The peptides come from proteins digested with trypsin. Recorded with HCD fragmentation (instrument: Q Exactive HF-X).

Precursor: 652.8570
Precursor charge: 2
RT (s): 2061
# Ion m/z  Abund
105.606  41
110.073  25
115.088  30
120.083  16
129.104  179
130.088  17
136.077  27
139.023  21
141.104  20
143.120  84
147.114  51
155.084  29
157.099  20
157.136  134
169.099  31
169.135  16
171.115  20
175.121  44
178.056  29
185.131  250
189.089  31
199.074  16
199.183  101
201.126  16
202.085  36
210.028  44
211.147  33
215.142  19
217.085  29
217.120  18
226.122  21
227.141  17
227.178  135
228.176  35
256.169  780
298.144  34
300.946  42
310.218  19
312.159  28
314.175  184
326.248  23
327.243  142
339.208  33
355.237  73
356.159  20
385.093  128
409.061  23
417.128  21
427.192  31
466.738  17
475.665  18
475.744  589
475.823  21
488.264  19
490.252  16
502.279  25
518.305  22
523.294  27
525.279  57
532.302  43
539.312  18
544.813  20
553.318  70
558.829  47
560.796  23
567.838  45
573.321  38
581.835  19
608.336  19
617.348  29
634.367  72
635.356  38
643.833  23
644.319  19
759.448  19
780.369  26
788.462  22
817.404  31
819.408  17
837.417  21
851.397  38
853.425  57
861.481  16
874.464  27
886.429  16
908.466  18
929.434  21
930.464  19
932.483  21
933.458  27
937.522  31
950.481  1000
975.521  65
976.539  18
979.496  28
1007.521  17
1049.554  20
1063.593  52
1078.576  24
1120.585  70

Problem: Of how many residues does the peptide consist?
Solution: 13 amino acid residues.

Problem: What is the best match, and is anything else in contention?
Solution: AIAVPGGADKYSR
ID confidence: fairly confident, 90%

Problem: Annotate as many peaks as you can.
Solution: 136.077 = Y immonium; 143.120 = internal AV-CO; 155.084 = internal PG; 157.136 = a2; 171.115 = internal AV; 175.121 = y1; 185.131 = b2; 228.176 = a3; 256.169 = b3; 327.243 = a4; 355.237 = b4; 466.738 = y9-H2O 2+; 475.744 = y9 2+; 525.279 = y10 2+; 553.318 = y4; 560.796 = y11 2+; 608.336 = y12-H2O 2+; 853.425 = y8; 933.458 = y9-NH3; 950.481 = y9; 1049.554 = y10; 1120.585 = y11

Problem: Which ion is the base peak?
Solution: The peak at m/z 950.481 comes from y9, that is, the last 9 residues (PGGADKYSR), charge 1+.

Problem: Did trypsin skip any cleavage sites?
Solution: Uncut after K10; total 1.

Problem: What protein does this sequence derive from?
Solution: Aspartate--tRNA ligase (aspS, A0AB35G123, Leuconostoc gelidum), residues 324 to 336; it is shared, with other genes numbering 1.